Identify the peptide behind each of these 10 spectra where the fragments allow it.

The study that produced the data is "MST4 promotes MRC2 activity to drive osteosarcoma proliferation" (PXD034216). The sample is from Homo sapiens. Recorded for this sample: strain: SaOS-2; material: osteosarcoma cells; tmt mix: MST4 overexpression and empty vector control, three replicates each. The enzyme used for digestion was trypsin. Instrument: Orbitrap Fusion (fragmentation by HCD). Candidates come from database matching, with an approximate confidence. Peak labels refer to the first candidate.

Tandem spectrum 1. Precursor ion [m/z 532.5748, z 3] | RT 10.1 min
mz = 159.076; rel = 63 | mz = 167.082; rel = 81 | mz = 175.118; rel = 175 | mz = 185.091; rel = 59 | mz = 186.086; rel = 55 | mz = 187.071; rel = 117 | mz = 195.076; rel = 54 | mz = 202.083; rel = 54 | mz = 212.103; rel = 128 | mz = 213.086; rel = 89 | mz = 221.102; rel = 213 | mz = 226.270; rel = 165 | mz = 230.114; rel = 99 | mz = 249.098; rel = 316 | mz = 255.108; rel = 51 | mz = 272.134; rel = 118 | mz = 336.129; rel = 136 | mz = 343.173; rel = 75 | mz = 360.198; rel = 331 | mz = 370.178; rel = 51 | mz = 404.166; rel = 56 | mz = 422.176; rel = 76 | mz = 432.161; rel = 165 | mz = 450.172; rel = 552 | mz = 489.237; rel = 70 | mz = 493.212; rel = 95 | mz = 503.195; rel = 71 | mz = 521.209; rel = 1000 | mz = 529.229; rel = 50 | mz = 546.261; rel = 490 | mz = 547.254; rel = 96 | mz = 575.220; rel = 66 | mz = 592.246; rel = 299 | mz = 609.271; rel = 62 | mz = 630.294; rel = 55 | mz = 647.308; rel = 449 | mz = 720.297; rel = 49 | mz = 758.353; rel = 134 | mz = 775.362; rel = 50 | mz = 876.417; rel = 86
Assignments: none
Peptide matches: no peptide assigned

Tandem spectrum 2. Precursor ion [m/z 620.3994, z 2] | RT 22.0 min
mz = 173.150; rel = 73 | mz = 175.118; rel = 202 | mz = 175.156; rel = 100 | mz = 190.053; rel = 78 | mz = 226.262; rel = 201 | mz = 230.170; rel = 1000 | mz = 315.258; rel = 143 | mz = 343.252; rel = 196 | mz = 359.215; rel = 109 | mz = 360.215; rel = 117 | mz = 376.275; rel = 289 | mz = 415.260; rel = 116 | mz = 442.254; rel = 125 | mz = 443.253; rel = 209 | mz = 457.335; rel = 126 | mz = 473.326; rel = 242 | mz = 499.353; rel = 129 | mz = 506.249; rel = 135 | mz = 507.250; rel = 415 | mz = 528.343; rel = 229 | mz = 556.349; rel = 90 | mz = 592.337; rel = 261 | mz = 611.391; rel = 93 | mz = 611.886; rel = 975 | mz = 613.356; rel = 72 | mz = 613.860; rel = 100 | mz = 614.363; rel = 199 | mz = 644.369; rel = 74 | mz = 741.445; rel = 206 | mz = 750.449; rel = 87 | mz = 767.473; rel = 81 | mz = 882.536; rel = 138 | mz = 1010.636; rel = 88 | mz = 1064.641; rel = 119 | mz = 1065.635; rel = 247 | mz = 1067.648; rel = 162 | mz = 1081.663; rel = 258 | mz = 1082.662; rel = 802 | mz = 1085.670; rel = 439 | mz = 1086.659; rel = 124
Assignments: 230.170 [cleaved tag], 611.886 [precursor-NH3 2+], 376.275 [y(1)], 473.326 [y(2)], 741.445 [y(5)], 343.252 [b(1)], 315.258 [a(1)], 499.353 [b(2)], 611.391 [precursor-H2O 2+], 750.449 [b(5)-NH3], 767.473 [b(5)]
Peptide matches:
#1 [TMT6plex]-LRGPNPK[TMT6plex] (45%)

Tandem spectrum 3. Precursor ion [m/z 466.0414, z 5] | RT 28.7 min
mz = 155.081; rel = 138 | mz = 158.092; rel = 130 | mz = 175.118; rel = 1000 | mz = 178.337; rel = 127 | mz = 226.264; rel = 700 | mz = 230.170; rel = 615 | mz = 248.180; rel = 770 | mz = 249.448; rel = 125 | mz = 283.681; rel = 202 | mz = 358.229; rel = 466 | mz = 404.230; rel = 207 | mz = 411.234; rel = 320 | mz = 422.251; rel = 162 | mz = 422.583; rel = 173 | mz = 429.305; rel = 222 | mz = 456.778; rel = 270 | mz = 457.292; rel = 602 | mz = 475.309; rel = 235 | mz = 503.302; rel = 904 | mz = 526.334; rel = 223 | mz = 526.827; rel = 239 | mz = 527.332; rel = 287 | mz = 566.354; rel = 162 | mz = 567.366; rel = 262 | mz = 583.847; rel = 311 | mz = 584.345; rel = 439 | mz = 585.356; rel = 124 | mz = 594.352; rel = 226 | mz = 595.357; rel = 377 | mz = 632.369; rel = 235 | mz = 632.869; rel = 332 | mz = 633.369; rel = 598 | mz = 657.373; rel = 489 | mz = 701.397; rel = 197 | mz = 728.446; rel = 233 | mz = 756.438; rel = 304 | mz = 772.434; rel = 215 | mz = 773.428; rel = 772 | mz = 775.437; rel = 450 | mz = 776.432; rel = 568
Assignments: none
Peptide matches: no reliable match

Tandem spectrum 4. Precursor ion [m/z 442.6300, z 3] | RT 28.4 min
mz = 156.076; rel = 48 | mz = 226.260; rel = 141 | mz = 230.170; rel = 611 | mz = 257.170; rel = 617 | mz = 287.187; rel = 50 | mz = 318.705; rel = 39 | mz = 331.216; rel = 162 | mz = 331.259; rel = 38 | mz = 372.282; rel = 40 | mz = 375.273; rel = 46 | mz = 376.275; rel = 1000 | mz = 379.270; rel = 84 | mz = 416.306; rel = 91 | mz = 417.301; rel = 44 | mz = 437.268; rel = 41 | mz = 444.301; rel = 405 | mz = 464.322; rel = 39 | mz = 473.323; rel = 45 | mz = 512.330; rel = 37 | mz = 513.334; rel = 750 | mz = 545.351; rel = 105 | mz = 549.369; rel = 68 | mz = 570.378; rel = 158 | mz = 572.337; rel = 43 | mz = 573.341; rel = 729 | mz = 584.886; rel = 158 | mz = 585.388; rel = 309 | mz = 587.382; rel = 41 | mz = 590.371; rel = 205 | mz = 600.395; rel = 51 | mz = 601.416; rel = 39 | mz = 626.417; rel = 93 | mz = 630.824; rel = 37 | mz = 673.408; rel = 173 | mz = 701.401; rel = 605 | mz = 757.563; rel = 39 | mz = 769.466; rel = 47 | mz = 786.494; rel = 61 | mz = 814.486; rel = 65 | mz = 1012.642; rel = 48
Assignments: none
Peptide matches: no confident match

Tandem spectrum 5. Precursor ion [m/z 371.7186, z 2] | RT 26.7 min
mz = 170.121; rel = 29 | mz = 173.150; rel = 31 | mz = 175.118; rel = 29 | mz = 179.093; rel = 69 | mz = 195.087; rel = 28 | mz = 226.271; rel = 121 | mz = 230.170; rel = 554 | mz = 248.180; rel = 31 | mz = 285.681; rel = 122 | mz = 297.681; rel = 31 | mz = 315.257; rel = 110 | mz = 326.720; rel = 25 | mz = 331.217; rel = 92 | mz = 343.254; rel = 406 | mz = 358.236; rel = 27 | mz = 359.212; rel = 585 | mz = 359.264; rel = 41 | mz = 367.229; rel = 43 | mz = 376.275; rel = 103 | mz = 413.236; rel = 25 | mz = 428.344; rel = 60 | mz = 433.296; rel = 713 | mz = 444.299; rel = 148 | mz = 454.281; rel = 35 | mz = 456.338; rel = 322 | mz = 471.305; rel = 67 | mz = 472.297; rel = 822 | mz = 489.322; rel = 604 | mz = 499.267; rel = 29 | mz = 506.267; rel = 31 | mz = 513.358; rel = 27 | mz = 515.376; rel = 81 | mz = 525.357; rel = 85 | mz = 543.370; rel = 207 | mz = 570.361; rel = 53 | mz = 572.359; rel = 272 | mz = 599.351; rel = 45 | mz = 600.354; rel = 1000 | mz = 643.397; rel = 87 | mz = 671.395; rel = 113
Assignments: none
Peptide matches: no peptide assigned

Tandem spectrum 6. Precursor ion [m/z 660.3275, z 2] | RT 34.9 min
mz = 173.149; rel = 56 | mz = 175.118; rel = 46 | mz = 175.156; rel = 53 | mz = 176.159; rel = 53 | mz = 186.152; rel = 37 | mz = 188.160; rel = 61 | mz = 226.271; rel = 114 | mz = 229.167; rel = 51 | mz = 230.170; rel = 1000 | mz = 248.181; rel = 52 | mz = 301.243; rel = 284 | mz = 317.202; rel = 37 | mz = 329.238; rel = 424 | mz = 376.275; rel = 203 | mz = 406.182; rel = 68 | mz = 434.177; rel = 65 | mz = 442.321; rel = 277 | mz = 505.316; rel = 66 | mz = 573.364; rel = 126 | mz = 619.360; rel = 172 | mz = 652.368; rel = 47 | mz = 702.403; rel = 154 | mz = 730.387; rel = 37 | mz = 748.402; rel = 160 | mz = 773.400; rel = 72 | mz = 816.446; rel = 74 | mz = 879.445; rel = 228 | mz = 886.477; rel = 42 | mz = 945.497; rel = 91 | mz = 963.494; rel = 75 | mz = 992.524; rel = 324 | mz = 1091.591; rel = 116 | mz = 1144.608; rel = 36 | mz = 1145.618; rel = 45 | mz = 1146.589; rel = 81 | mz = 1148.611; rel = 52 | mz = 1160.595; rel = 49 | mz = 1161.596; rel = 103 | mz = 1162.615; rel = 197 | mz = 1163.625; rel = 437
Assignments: none
Peptide matches: unassigned

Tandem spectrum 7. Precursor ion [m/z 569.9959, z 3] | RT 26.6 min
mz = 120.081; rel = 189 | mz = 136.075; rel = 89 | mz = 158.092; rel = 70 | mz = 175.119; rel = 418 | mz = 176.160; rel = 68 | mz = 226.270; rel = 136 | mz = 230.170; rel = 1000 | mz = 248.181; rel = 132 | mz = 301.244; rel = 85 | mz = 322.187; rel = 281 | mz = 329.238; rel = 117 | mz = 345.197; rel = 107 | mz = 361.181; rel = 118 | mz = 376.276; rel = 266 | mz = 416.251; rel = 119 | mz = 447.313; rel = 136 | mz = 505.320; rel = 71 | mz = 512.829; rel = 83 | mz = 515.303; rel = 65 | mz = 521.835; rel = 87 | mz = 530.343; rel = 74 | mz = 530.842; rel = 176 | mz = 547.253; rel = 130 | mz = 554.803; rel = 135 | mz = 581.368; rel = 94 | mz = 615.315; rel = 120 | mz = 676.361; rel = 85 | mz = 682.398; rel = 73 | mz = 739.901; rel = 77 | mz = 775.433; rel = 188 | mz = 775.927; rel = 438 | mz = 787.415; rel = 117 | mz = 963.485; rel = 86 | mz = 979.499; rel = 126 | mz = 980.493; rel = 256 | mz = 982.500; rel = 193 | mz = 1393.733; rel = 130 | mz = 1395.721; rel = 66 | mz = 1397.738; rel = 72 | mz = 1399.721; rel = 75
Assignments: 230.170 [cleaved tag], 376.276 [y(1)], 547.253 [b(3)], 345.197 [b(1)], 581.368 [y(6) 2+], 682.398 [y(8) 2+], 505.320 [y(2)]
Peptide matches:
#1 [TMT6plex]-DSDEGK[TMT6plex]LEK[TMT6plex] (65%)

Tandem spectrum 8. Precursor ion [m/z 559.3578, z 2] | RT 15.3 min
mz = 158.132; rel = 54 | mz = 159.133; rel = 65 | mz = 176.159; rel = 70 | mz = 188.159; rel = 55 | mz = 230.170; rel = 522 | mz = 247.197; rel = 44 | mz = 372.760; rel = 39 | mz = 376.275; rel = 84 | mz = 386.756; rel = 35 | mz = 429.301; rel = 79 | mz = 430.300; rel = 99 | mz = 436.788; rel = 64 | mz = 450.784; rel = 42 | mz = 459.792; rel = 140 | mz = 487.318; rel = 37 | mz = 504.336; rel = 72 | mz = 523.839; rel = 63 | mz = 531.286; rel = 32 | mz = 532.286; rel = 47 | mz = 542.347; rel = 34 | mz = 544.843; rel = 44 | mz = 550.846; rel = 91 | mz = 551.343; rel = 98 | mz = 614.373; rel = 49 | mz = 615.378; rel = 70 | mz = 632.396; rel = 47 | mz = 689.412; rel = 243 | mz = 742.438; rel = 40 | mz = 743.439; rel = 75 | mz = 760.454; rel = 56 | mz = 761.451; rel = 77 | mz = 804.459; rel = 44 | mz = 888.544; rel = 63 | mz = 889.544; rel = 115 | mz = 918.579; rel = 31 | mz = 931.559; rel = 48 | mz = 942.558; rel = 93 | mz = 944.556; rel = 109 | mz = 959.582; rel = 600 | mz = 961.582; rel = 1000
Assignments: none
Peptide matches: unassigned

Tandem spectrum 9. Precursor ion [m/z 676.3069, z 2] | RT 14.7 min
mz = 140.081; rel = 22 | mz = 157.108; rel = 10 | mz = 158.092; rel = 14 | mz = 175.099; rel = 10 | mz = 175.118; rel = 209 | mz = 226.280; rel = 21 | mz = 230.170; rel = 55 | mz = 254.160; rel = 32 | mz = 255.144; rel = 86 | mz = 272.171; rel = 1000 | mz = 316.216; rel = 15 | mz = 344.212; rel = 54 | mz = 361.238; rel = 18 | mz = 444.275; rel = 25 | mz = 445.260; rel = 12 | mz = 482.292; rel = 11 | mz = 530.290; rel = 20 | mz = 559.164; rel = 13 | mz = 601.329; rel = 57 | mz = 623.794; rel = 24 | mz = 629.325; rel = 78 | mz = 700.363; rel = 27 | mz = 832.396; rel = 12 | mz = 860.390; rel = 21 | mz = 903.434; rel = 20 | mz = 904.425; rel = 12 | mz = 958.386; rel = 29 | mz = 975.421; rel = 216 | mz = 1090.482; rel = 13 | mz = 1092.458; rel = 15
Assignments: none
Peptide matches: no reliable match

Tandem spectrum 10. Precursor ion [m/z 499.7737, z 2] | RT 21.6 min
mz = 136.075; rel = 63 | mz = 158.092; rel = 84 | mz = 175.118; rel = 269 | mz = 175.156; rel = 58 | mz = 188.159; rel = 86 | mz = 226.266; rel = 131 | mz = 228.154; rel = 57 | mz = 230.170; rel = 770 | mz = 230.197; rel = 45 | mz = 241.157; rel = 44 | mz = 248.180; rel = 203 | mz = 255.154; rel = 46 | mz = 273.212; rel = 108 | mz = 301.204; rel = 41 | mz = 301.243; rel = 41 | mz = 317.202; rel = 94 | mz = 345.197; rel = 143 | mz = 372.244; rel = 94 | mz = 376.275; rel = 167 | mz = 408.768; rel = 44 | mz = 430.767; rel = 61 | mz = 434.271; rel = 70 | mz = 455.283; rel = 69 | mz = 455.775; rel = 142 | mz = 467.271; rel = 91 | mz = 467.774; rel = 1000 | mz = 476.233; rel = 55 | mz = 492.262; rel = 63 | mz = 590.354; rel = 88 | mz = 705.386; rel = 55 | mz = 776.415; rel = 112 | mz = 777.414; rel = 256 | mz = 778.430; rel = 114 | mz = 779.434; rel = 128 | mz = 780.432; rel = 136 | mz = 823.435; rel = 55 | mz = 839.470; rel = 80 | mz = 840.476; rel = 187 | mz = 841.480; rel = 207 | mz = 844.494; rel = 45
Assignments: none
Peptide matches: unknown